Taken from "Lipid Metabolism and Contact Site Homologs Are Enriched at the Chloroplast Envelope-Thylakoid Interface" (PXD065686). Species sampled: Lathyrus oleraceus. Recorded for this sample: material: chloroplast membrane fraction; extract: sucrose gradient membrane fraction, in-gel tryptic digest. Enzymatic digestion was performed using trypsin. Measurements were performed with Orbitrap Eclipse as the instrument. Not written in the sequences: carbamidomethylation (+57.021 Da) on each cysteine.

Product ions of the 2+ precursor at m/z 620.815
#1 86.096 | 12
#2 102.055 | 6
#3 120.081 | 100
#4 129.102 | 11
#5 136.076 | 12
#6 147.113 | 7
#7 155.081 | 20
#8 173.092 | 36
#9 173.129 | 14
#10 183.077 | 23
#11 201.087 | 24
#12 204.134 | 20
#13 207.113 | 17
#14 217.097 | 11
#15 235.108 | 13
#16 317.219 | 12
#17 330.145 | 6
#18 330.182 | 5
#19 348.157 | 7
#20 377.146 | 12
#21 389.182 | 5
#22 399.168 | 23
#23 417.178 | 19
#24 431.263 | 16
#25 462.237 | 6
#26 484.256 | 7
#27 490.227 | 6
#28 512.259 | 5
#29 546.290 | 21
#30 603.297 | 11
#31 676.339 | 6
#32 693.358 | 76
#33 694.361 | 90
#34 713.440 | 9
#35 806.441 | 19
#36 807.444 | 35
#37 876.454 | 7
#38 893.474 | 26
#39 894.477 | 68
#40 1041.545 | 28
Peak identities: 147.113: y1 +K, 204.134: y2 +G, 317.219: y3 +L, 431.263: y4 +N, 546.290: y5 +D, 693.358: y6 +F, 806.441: y7 +I, 893.474: y8 +S, 201.087: b2 +EA, 348.157: b3 +F, 129.102: y1-H2O, 876.454: y8-NH3, 512.259: y9-NH3++, 183.077: b2-H2O, 330.145: b3-H2O, 417.178: b4-H2O, 102.055: a1, 173.092: a2, 207.113: int(FS-CO), 217.097: int(FS-H2O), 235.108: int(FS), 377.146: int(FDN), 490.227: int(IFDN), 86.096: imm L/I, 120.081: imm F
Top hit: EAFSIFDNLGK
Match probability: 99%
Modifications: none | Elemental formula: C57H85N13O18 | Monoisotopic mass: 1239.6136 Da | Bonds covered: 9 of 10 | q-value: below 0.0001 | Protein: Uncharacterized protein (KIW84_010165, A0A9D4YJA7) | Position in protein: 398-408 | Taxon: Pisum sativum